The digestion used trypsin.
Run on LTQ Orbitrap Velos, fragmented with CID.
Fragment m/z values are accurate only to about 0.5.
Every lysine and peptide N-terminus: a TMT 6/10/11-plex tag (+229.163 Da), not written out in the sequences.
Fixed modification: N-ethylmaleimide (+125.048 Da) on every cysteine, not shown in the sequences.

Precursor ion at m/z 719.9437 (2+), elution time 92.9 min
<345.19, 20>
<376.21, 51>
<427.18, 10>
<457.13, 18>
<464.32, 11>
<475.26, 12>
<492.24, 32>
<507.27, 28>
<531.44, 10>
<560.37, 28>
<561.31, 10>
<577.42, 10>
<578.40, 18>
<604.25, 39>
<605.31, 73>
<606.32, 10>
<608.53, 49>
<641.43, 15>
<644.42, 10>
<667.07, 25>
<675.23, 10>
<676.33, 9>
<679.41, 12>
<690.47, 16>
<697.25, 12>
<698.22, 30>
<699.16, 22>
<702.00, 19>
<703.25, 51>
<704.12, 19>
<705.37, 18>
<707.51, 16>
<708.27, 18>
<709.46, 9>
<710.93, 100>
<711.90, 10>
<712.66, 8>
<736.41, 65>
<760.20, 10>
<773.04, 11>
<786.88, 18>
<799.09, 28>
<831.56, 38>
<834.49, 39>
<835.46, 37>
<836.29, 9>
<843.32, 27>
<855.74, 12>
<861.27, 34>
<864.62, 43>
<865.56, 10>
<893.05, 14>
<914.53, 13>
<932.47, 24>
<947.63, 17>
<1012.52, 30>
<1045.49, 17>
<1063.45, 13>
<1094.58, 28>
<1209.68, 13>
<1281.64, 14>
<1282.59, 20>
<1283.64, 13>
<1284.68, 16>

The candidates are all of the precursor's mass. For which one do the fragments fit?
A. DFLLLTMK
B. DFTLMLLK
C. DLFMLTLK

Result: A, DFLLLTMK. Matches (b and y ions) = 12 for A, 6 for B and 8 for C.

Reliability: 99%
Assigned peaks:
ion	m/z
b1	345.19
y1	376.21
a2	464.32
b2	492.24
y2	507.27
b3	605.31
b3 M+1	606.32
prec-18^2	710.93
b5	831.56
y5	834.49
b6-18	914.53
b6	932.47
y6	947.63
b7-18	1045.49
b7	1063.45
y7	1094.58